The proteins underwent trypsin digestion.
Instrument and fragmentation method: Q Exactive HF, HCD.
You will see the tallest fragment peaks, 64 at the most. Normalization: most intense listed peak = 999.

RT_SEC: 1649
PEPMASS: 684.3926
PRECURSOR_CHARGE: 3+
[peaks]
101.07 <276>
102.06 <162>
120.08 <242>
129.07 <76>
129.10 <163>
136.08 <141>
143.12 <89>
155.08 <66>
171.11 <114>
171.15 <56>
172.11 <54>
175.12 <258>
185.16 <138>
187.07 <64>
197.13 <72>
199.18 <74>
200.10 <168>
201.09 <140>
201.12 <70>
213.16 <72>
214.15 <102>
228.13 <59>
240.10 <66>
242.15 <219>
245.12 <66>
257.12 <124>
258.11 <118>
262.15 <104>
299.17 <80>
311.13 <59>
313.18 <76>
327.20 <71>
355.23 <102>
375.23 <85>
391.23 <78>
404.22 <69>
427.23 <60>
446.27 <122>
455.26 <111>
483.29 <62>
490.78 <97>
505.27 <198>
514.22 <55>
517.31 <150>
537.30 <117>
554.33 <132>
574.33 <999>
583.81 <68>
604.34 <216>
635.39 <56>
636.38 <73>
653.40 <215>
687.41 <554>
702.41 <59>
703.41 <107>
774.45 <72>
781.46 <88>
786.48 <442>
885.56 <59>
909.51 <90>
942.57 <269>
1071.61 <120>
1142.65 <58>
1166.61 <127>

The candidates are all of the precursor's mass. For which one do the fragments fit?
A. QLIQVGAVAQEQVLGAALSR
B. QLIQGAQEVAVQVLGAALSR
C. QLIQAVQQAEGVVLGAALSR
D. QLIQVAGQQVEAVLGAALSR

Result: C, QLIQAVQQAEGVVLGAALSR.

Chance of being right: 0.99
Marked peaks: a1 at 101.07, imm E at 102.06, GA internal at 129.07, AV-CO internal at 143.12, AV internal at 171.11, QA-CO internal at 172.11, y1 at 175.12, VL-CO internal at 185.16, EG internal at 187.07, QA internal at 200.10, AE internal at 201.09, LS internal at 201.12, VL internal at 213.16, a2 at 214.15, VQ internal at 228.13, AEG-H2O internal at 240.10, b2 at 242.15, y2-NH3 at 245.12, QQ internal at 257.12, AEG internal at 258.11, y2 at 262.15, QAV internal at 299.17, IQA internal at 313.18, b3 at 355.23, y3 at 375.23, QAVQ internal at 427.23, y4 at 446.27, b4 at 483.29, y5 at 517.31, b5-NH3 at 537.30, b5 at 554.33, y6 at 574.33, b6-H2O at 635.39, b6-NH3 at 636.38, b6 at 653.40, y7 at 687.41, b7 at 781.46, y8 at 786.48, y9 at 885.56, b8 at 909.51, y10 at 942.57, y11 at 1071.61, y12 at 1142.65, b11 at 1166.61